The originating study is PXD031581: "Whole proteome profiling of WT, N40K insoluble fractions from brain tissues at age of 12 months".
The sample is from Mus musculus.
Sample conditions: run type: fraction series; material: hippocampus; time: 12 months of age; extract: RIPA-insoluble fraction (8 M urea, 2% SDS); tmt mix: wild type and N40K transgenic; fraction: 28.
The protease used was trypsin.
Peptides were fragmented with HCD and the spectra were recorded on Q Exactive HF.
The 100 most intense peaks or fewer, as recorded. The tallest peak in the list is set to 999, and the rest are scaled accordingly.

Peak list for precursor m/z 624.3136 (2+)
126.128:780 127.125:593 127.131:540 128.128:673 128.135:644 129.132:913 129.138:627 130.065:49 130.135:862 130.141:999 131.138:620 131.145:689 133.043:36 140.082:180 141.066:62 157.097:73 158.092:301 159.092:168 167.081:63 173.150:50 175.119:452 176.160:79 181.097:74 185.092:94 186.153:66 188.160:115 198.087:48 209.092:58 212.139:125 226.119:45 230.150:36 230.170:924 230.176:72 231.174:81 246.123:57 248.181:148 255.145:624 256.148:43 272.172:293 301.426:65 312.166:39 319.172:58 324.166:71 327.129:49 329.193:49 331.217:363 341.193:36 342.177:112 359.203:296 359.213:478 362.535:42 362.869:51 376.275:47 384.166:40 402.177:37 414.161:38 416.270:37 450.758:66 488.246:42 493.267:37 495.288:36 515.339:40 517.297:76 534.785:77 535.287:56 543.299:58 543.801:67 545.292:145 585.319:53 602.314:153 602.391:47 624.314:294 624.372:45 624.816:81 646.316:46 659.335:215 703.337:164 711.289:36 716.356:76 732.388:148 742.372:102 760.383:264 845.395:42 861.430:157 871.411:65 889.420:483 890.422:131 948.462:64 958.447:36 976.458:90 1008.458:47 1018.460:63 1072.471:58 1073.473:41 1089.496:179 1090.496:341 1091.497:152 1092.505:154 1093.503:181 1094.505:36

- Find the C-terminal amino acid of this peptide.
  Residue: arginine (R).

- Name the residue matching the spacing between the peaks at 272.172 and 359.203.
  Peak-to-peak difference 87.031; matches serine (S), residue mass 87.032.

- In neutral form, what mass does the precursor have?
  A neutral mass of 1246.613 Da follows from (m/z − 1.00728) × 2.

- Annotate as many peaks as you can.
  tag reporter (130.141), cleaved tag (230.170), tag reporter (129.132), tag reporter (130.135), tag reporter (126.128), tag reporter (131.145), tag reporter (128.128), tag reporter (128.135), tag reporter (129.138), y2-NH3 (255.145), tag reporter (131.138), tag reporter (127.125), tag reporter (127.131), b6 (889.420), b1 (359.213), y1 (175.119), a1 (331.217), y1-NH3 (158.092), y3 (359.203), parent++ (624.314), y2 (272.172), b5 (760.383), b4 (659.335), immonium W (159.092), y7 (703.337), a6 (861.430), b3 (602.314), a5 (732.388), b2 (545.292), b6 isotope (890.422), y3-NH3 (342.177), b5-H2O (742.372), int(SP) (185.092), b7 (976.458), parent++ isotope (624.816), cleaved tag isotope (231.174), a2 (517.297), int(SP-CO) (157.097), b6-H2O (871.411), a7 (948.462), int(SP-H2O) (167.081), y6 (646.316), y2-NH3 isotope (256.148), y4 (488.246), int(WGGT) (402.177), b7-H2O (958.447), y3-H2O (341.193)

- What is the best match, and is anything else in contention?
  {"[+229.1629]-EWGGTESPR": 0.99}